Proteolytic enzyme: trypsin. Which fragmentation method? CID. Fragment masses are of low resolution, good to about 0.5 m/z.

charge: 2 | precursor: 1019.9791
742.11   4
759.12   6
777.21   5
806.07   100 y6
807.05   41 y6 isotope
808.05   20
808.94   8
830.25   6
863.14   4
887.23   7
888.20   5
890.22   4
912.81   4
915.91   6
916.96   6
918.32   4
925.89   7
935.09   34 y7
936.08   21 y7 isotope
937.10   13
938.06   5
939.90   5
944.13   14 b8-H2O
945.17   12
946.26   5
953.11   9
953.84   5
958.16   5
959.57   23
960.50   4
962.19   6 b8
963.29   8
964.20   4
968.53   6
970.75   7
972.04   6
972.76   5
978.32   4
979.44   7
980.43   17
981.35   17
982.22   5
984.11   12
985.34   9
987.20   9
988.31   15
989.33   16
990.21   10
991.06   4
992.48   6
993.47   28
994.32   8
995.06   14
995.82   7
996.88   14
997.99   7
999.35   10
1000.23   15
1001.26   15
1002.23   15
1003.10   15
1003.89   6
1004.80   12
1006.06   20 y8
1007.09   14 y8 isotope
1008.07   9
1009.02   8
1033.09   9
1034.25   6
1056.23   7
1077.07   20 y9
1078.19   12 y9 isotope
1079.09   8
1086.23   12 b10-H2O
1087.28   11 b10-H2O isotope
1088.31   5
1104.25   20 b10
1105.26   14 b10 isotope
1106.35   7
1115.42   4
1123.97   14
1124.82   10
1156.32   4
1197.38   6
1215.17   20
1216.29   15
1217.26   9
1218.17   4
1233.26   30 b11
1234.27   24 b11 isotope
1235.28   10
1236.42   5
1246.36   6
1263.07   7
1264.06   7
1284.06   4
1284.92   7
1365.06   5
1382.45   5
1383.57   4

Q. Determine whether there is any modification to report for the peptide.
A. Yes, it is modified: oxidation on M14.

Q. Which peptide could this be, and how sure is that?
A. DVVTFLTWAAEPEM[+15.9949]EER (90%)

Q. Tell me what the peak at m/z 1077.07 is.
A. m/z 1077.07: y9, the last 9 residues (AAEPEMEER), charge 1+.

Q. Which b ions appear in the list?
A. b8, b10 and b11.